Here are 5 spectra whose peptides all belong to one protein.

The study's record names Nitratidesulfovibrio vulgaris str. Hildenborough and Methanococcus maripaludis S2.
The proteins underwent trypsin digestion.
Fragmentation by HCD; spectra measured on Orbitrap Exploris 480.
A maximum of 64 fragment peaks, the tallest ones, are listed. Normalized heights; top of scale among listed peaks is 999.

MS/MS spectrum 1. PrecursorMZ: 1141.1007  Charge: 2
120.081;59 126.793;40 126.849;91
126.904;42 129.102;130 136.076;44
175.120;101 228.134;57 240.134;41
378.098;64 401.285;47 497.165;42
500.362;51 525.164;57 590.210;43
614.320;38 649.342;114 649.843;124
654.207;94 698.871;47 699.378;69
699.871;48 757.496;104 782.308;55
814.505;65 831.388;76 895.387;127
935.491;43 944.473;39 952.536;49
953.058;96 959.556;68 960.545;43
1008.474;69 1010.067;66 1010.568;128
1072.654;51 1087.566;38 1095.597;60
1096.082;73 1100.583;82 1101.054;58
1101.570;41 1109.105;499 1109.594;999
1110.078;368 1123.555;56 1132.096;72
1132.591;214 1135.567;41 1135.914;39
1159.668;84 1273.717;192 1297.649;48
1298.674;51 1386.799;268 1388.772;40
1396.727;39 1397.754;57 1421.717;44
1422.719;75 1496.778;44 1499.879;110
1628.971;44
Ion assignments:
* 1386.80 = y12
* 1132.59 = prec-17(2+)
* 1273.72 = y11
* 1010.57 = y17(2+) isotope
* 895.39 = b7
* 1499.88 = y13
* 757.50 = y6
* 175.12 = y1
* 654.21 = b5
* 1159.67 = y10
* 831.39 = b7-64
* 1132.10 = prec-18(2+)
* 1008.47 = b8
* 959.56 = y8
* 1010.07 = y17(2+)
* 814.51 = y14(2+)
* 378.10 = b3
* 120.08 = imm(F)
* 525.16 = b4
* 782.31 = b6
* 500.36 = y4
* 1072.65 = y9
* 952.54 = y16(2+)
* 401.29 = y3
* 590.21 = b5-64
* 944.47 = b8-64
Proposed peptide: M[Oxidation]DDFEKIINSLSDKEVILR [confident]

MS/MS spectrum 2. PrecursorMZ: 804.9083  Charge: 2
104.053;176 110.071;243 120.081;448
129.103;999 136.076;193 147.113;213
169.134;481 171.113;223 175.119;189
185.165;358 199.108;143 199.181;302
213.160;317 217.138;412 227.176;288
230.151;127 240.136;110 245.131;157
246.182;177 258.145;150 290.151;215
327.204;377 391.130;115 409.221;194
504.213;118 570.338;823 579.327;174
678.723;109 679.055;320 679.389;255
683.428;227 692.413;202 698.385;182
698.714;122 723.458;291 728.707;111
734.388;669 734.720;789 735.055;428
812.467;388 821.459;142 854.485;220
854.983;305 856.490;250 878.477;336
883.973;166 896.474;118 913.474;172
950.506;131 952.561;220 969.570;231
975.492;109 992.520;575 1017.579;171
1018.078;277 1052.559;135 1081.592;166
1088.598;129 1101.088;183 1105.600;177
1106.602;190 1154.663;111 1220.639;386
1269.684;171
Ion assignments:
* 992.52 = y9
* 120.08 = imm(F)
* 1220.64 = y11
* 878.48 = y8
* 171.11 = b2
* 692.41 = y6
* 409.22 = y3
* 1106.60 = y10 isotope
* 175.12 = y1
* 1105.60 = y10
* 104.05 = imm(M)
* 579.33 = y5
* 258.15 = b3
* 821.46 = y7
* 230.15 = a3
* 504.21 = b5
* 391.13 = internal-GSMD
* 240.14 = b3-18
* 975.49 = y9-17
Proposed peptide: IGSMDINGELGISFR [confident]

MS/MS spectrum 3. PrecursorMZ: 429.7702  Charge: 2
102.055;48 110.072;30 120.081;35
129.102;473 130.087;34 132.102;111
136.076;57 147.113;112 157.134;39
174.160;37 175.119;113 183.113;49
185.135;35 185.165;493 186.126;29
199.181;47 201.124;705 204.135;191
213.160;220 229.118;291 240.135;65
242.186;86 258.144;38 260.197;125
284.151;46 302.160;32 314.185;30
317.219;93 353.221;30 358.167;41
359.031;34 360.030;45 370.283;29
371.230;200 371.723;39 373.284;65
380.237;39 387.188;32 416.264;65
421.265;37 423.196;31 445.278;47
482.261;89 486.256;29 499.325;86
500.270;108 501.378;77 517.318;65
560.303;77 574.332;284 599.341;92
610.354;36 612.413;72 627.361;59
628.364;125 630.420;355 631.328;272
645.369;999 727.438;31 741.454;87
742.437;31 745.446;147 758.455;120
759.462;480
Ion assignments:
* 201.12 = a2
* 759.46 = y6
* 630.42 = y5
* 229.12 = b2
* 371.23 = y6-18(2+)
* 260.20 = y2
* 132.10 = y1
* 500.27 = internal-EEKL
* 599.34 = b5
* 741.45 = y6-18
* 242.19 = y2-18
* 499.33 = internal-EKLK
* 501.38 = y4
* 612.41 = y5-18
* 373.28 = y3
* 102.06 = imm(E)
* 371.72 = y6-17(2+)
* 380.24 = y6(2+)
* 387.19 = internal-EEK
* 727.44 = b6
* 742.44 = y6-17
* 486.26 = b4
* 370.28 = internal-KLK
Proposed peptide: VEEKLKI [probable]
Another precursor seems to contribute: VLAGTGALR (2+), giving y1 175.12, b2 213.16, y4 416.26, y6 574.33, y7 645.37, y8 758.46

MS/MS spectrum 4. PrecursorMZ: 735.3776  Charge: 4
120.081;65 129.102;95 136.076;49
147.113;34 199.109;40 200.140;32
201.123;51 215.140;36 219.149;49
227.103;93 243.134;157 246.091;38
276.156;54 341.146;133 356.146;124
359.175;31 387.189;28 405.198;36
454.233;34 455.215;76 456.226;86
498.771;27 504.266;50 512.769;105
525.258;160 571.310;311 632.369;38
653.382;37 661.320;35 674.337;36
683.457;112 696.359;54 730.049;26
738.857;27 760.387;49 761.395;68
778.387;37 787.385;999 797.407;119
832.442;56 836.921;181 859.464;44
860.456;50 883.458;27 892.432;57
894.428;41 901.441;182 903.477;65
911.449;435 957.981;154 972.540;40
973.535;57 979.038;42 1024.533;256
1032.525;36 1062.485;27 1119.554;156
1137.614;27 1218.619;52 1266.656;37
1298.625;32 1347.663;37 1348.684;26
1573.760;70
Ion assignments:
* 787.39 = y14(2+)
* 911.45 = b8
* 571.31 = b5
* 1024.53 = b9
* 901.44 = y16(2+)
* 836.92 = y15(2+)
* 525.26 = y14(3+)
* 243.13 = internal-EI
* 1119.55 = y10
* 957.98 = y17(2+)
* 341.15 = internal-PEN
* 356.15 = internal-PEE
* 797.41 = b7
* 512.77 = b9(2+)
* 129.10 = y1-18
* 227.10 = internal-PE
* 456.23 = b8(2+)
* 455.22 = internal-EVPE
* 1573.76 = y14
* 903.48 = y8
* 892.43 = y16-18(2+)
* 832.44 = y7
* 696.36 = internal-PENIIE
* 276.16 = y2
* 1218.62 = y11
* 504.27 = y4
* 894.43 = b8-17
* 199.11 = internal-PE-28
* 632.37 = y5
* 778.39 = y14-18(2+)
* 1266.66 = b11
* 1347.66 = y12
* 215.14 = internal-EI-28
* 1032.53 = y9
* 405.20 = y3
* 674.34 = y12(2+)
* 147.11 = y1
* 454.23 = internal-IPEN
* 200.14 = b2
* 387.19 = y3-18
* 738.86 = y13(2+)
* 1137.61 = b10
* 883.46 = a8
Proposed peptide: KAEEIPENIIEVPEEVSEAAEKVEEK [confident]
Another precursor seems to contribute: NMITGASQADAAVLVVNVDDAK (3+), giving b2 246.09, b3 359.18, y6 661.32, y7 760.39, y9 972.54

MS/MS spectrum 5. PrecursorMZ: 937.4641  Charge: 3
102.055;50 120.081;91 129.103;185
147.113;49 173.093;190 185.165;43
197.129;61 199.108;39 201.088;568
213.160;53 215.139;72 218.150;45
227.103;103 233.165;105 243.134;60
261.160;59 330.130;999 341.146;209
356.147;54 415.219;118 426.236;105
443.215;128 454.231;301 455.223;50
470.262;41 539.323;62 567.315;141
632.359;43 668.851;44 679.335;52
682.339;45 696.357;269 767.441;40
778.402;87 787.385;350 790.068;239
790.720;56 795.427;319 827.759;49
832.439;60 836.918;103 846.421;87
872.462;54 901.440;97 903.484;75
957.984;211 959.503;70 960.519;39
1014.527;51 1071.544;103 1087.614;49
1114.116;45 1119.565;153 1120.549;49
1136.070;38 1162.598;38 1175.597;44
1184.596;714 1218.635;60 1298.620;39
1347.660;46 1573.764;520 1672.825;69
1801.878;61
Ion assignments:
* 330.13 = b3
* 1184.60 = y21(2+)
* 201.09 = b2
* 1573.76 = y14
* 787.39 = y14(2+)
* 454.23 = internal-IPEN
* 696.36 = internal-PENIIE
* 957.98 = y17(2+)
* 341.15 = internal-PEN
* 173.09 = a2
* 129.10 = y1-18
* 1119.57 = y10
* 567.32 = internal-PENII
* 443.22 = b4
* 415.22 = a4
* 1071.54 = y19(2+)
* 836.92 = y15(2+)
* 227.10 = internal-PE
* 901.44 = y16(2+)
* 903.48 = y8
* 215.14 = internal-EI-28
* 1672.83 = y15
* 197.13 = internal-VP
* 1801.88 = y16
* 1218.64 = y11
* 243.13 = internal-EI
* 832.44 = y7
* 356.15 = internal-PEE
* 1014.53 = y18(2+)
* 102.06 = imm(E)
* 827.76 = y22(3+)
* 147.11 = y1
* 1120.55 = b10-18
* 1347.66 = y12
* 1175.60 = y21-18(2+)
* 632.36 = y5
* 470.26 = internal-ENII
* 199.11 = internal-PE-28
* 1136.07 = y20(2+)
Proposed peptide: AEEIPENIIEVPEEVSEAAEKVEEK [probable]

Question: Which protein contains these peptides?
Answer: Uncharacterized protein (MMP0373, Q6M098, Methanococcus maripaludis).

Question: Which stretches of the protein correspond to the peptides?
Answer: MDDFEKIINSLSDKEVILR (1-19), IGSMDINGELGISFR (33-47), KAEEIPENIIEVPEEVSEAAEKVEEK (54-79), AEEIPENIIEVPEEVSEAAEKVEEK (55-79), VEEKLKI (76-82).

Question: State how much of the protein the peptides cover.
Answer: 63 of its 82 residues (77%).